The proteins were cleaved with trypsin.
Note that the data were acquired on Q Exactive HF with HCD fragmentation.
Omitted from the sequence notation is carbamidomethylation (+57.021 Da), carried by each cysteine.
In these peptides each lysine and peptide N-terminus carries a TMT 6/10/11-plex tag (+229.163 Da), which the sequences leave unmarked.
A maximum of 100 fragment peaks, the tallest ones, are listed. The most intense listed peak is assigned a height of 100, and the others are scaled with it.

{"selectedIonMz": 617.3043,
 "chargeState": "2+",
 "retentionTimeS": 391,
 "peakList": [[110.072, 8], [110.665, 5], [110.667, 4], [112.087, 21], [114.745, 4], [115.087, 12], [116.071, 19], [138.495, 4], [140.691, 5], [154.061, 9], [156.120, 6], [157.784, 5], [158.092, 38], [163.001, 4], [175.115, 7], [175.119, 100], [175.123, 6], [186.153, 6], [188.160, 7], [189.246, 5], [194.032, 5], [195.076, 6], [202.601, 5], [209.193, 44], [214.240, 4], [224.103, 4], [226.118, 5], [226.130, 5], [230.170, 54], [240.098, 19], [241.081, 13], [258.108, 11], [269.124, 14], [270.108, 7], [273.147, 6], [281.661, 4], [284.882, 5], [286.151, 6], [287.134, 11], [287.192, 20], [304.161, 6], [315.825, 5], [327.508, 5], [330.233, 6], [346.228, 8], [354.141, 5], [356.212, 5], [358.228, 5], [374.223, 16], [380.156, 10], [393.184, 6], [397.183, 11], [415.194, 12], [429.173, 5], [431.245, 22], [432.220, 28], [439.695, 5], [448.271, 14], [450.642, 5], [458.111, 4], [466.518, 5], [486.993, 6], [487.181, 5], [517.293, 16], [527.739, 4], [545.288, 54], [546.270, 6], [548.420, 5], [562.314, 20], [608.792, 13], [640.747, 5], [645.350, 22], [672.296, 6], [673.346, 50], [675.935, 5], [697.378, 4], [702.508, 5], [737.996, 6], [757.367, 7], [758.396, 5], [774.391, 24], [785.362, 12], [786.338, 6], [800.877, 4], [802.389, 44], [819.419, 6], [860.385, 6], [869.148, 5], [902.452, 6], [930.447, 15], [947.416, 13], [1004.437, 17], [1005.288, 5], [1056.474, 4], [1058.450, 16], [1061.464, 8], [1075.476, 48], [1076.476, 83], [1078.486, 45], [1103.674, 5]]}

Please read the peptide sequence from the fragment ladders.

The precursor appears at m/z 617.3043 with charge 2+; its neutral mass is 1232.594 Da.

For the y series, read from the C-terminus and start from water plus a proton (19.018):
y1 175.119: +156.101 = R
y2 304.161: +129.042 = E
y3 432.220: +128.059 = Q
y 860.385: +428.165 = a gap (residues unknown)
y 947.416: +87.031 = S
Taking the last y ion from MH+ leaves 286.19 = G with the terminal +229.16

Reading from the N-terminal end, the b series starts at a proton (1.007):
b1 287.192: +286.185 = G with the terminal +229.16
b2 374.223: +87.031 = S
b3 431.245: +57.022 = G
b4 545.288: +114.043 = N
b5 673.346: +128.058 = Q
b6 802.389: +129.043 = E
b7 930.447: +128.058 = Q
Step from the last b ion to MH+ less water: 285.14 = maybe E + R, or V + W; order not shown

Match: GSGNQEQER, calculated mass 1232.595 Da.

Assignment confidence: confident
Matched peaks:
y1	175.119
y2	304.161
y3	432.220
y7	860.385
y8	947.416
b1	287.192
b2	374.223
b3	431.245
b4	545.288
b5	673.346
b6	802.389
b7	930.447
y1-NH3	158.092
y2-H2O	286.151
y2-NH3	287.134
y3-NH3	415.194
y5-NH3	672.296
y6-NH3	786.338
y6-H2O^2+	393.184
b2-H2O	356.212
b6-NH3	785.362
a2	346.228
a4	517.293
a5	645.350
a6	774.391
a7	902.452
precursor-NH3^2+	608.792
int GNQE	429.173
R-NH3 immonium	112.087
intact tag	230.170